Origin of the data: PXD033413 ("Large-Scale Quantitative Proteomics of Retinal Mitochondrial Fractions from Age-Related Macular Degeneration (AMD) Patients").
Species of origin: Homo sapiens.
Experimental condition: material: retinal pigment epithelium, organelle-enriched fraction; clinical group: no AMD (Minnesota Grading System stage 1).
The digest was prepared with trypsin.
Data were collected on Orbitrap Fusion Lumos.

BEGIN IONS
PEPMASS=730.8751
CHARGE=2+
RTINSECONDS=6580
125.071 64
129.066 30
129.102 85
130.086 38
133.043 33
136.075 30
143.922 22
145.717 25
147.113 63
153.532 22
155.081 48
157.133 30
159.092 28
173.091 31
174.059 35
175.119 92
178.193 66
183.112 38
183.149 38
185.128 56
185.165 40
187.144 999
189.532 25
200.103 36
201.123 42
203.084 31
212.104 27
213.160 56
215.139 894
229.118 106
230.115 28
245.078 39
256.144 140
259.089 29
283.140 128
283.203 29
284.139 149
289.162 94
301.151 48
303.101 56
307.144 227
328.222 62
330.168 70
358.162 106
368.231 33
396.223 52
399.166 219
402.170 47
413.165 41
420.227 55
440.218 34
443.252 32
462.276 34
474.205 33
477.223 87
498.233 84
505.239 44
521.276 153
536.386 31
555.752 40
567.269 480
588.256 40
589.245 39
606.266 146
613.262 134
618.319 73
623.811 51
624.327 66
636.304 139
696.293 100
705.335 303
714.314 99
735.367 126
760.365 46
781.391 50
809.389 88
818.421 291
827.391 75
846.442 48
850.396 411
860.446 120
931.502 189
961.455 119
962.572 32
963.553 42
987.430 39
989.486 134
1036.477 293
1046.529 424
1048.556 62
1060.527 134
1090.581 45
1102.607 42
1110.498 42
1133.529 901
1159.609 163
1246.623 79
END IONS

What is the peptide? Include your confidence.
TIIPWDVDTIC(+57.02)K
Estimated confidence: very strong, 99%

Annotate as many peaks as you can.
y1-18 (129.10), y1-17 (130.09), C(cam) immonium (133.04), y1 (147.11), W immonium (159.09), a2 (187.14), b2 (215.14), PW-28 internal (256.14), PW internal (284.14), y2 (307.14), b3 (328.22), DTI internal (330.17), PWD internal (399.17), y3 (420.23), PWDV internal (498.23), y4 (521.28), y9(2+) (567.27), PWDVD internal (613.26), y10(2+) (623.81), y5 (636.30), PWDVDT internal (714.31), y6 (735.37), y7 (850.40), y8 (1036.48), y9 (1133.53), y10 (1246.62)